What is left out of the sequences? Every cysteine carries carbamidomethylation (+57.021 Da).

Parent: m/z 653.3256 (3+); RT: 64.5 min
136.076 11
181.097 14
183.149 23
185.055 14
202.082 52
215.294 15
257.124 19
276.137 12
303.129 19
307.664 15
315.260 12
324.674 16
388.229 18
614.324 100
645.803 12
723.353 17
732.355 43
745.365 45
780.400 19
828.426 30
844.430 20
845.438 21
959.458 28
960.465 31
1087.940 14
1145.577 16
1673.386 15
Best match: SNTPISVDGKDVMPEVNR, 90%
Mods: none
Monoisotopic mass: 1956.9575 Da
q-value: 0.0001
Source protein: Glucose-6-phosphate isomerase (GPI, A0A671TJT3)
Location: 130-147
Species: Sparus aurata
Precursor neutral mass: 1956.955 Da
Order not shown by the fragments: S1-N2, P4-I5, S6-K10, P14-E15, V16-R18
Peaks accounted for: y3 at 388.229 | y5 at 614.324 | y5^2+ at 307.664 | y6 at 745.365 | y7 at 844.430 | y8 at 959.458 | y13^2+ at 723.353 | y15^2+ at 828.426 | b2 at 202.082 | b3 at 303.129 | b2-NH3 at 185.055 | y7 13C at 845.438 | y8 13C at 960.465

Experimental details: The origin of the sample is Sparus aurata. Sample details: material: skin mucus; treatment: hypoxia. enzyme=trypsin. Source instrument: Q Exactive.